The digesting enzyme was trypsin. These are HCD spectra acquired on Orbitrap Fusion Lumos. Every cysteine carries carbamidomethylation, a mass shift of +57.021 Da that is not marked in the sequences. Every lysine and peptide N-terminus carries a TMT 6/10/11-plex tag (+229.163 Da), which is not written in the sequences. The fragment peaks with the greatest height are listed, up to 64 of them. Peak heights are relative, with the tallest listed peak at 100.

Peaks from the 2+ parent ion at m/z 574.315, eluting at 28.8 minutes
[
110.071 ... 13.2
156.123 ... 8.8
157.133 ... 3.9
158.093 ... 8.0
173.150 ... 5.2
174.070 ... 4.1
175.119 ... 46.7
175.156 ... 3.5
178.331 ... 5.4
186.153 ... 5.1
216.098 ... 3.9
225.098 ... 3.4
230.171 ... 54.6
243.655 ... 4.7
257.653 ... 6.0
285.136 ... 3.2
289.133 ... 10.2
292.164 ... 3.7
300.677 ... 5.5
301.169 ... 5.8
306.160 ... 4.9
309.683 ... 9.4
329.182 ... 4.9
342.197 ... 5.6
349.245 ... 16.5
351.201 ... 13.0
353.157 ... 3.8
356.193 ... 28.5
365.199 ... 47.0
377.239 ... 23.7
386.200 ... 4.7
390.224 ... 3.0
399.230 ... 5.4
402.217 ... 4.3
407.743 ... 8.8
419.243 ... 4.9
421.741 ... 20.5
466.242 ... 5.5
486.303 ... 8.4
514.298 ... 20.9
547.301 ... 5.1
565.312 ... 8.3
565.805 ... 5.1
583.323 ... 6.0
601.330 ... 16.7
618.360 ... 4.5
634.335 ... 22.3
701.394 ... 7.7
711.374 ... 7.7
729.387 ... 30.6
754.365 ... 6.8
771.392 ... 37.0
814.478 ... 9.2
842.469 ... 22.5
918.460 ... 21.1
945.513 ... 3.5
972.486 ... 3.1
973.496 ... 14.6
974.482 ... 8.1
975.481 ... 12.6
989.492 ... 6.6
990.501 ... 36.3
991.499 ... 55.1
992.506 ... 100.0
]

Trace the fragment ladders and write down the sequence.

Precursor (2+) at m/z 574.315: neutral mass 1146.615 Da.

y-ion series, C-terminus onward, starting at 19.018 (water plus a proton):
y1 175.119: +156.101 = R
y2 306.160: +131.041 = M
y3 419.243: +113.083 = L/I
y4 547.301: +128.058 = Q
y5 634.335: +87.034 = S
y6 771.392: +137.057 = H
Remainder from the last y ion to MH+: 376.23 = F with the terminal +229.16

b ladder, starting at 1.007 for a proton, read from the N-terminus:
b1 377.239: +376.232 = F with the terminal +229.16
b2 514.298: +137.059 = H
b3 601.330: +87.032 = S
b4 729.387: +128.057 = Q
b5 842.469: +113.082 = L/I
Step from the final b ion to the whole peptide (MH+ - H2O): 287.14 = possibly M + R, or T + W

Calculated mass 1146.617 Da; matched peptide FHSQLMR. Note that the steps do not separate L from I.

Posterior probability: 99%
Peak assignments: {"intact tag": 230.17, "b4²⁺": 365.20, "y1": 175.12, "y6": 771.39, "b4": 729.39, "b4-H2O²⁺": 356.19, "b1": 377.24, "b5": 842.47, "y5": 634.34, "b2": 514.30, "b5²⁺": 421.74, "b3": 601.33, "a1": 349.25, "H immonium": 110.07, "y2-NH3": 289.13, "a5": 814.48, "a2": 486.30, "precursor-H2O²⁺": 565.31, "y1-NH3": 158.09, "b4-H2O": 711.37, "a4": 701.39, "y6-NH3": 754.37, "b3-H2O": 583.32, "internal-HSQL": 466.24, "precursor-NH3²⁺": 565.81, "y4": 547.30, "internal-SQL": 329.18, "y2": 306.16, "y3": 419.24, "y6²⁺": 386.20, "y3-NH3": 402.22, "internal-SQ": 216.10, "internal-HSQ": 353.16, "internal-HS": 225.10}